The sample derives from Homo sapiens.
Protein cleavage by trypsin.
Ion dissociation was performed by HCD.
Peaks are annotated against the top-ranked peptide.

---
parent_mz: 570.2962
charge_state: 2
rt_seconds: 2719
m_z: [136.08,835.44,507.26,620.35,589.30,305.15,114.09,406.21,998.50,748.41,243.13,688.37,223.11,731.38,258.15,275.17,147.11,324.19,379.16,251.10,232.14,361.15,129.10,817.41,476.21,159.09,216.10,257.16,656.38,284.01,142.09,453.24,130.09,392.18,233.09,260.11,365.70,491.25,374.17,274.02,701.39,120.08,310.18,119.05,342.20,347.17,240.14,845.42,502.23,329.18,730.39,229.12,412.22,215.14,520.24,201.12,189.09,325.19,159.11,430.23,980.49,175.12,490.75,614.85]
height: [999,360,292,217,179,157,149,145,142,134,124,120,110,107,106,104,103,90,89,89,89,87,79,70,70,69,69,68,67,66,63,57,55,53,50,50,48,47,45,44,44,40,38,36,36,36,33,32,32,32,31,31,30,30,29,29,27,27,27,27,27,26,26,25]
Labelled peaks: y1 +K at 147.11, y2 +Q at 275.17, y3 +M at 406.21, y4 +T at 507.26, y5 +L at 620.35, y6 +Q at 748.41, y7 +S at 835.44, y8 +Y at 998.50, b1 +[Acetyl]-V at 142.09, b2 +Y at 305.15, b3 +S at 392.18, b4 +Q at 520.24, y1-H2O at 129.10, y1-NH3 at 130.09, y2-H2O at 257.16, y2-NH3 at 258.15, y6-H2O at 730.39, y6-NH3 at 731.38, y6-H2O²⁺ at 365.70, y8-H2O at 980.49, y8-H2O²⁺ at 490.75, b3-H2O at 374.17, b4-H2O at 502.23, a1 at 114.09, internal-LT at 215.14, internal-SQ at 216.10, internal-YS-CO at 223.11, internal-YS-H2O at 233.09, internal-YS at 251.10, internal-MQ at 260.11, internal-SQL at 329.18, internal-TMQ at 361.15, internal-YSQ at 379.16, internal-SQLT at 430.23, imm(Y) at 136.08
Likeliest peptide: [Acetyl]-VYSQLTMQK
Confidence: 0.99
Mods: acetylation on the N-terminus
Molecular formula: C50H82N12O16S
Precursor error: +7.5 ppm
Matched intensity: 72%
Backbone bonds with an ion: 8 of 8
Protein's organism: Homo sapiens
Measured neutral mass: 1138.578 Da